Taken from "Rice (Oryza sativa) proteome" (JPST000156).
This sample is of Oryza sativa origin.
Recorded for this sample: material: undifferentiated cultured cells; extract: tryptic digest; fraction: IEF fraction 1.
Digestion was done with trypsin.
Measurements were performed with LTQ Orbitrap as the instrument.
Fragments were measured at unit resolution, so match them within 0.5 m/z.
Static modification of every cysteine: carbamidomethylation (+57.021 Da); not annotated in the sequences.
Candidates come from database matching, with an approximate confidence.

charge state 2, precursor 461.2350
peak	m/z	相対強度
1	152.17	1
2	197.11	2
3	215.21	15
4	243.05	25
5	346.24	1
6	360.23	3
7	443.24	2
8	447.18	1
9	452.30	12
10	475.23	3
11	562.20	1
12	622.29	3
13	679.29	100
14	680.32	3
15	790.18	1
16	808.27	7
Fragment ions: 360.23 is y4 | 475.23 is y5 | 622.29 is y6 | 679.29 is y7 | 808.27 is y8 | 243.05 is b2 | 447.18 is b4 | 562.20 is b5 | 215.21 is a2 | 452.30 is p-H2O++ | 680.32 is y7 M+1
Call: LEGFDAAAK, 0.99
Mods: none | Elemental formula: C41H64N10O14 | Monoisotopic mass: 920.4603 Da | Precursor mass error: -5.3 ppm | Matched intensity: 96% | Backbone bonds with an ion: 5 of 8 | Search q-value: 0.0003 | Observed mass: 920.455 Da | Stretches of unproven order: A6-K9